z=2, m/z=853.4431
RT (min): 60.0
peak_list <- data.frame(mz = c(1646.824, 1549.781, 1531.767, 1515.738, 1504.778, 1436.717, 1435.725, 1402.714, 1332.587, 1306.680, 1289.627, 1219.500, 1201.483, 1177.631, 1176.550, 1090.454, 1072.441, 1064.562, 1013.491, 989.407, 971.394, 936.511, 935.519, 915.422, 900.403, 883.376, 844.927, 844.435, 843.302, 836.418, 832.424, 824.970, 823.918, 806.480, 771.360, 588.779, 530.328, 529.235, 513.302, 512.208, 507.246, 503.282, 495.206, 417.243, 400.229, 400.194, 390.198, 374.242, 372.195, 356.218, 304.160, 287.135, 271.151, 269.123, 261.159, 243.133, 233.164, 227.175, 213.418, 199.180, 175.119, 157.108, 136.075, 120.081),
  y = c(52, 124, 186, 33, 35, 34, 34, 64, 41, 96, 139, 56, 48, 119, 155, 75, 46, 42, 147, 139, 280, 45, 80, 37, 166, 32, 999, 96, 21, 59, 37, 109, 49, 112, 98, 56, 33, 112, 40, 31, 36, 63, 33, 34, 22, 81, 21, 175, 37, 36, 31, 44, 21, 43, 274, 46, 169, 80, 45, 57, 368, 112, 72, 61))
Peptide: RNEELEELYLLER (almost certain)
PTMs: none
Formula: C74H120N20O26
Explained intensity: 66%
Backbone bonds with an ion: 12 of 12
Source protein: Dynein axonemal intermediate chain 7 (DNAI7, Q6TDU7)
Location: 65-77
Species: Homo sapiens
Observed mass: 1704.872 Da
Annotation:
- 175.119: y1
- 304.160: y2
- 417.243: y3
- 530.328: y4
- 806.480: y6
- 935.519: y7
- 1064.562: y8
- 1177.631: y9
- 1306.680: y10
- 1435.725: y11
- 1549.781: y12
- 271.151: b2
- 400.194: b3
- 529.235: b4
- 771.360: b6
- 900.403: b7
- 1013.491: b8
- 507.246: b8²⁺
- 1176.550: b9
- 588.779: b9²⁺
- 1289.627: b10
- 1402.714: b11
- 1531.767: b12
- 157.108: y1-H2O
- 287.135: y2-NH3
- 513.302: y4-NH3
- 512.208: b4-NH3
- 883.376: b7-NH3
- 372.195: a3
- 844.435: prec-H2O²⁺
- 844.927: prec-NH3²⁺
- 199.180: int. LL-CO
- 227.175: int. LL
- 243.133: int. EL
- 356.218: int. LLE
- 136.075: immonium Y
- 1436.717: y11+i

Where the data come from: Sampled organism(s): Homo sapiens. Protease: trypsin. The method of fragmentation was HCD.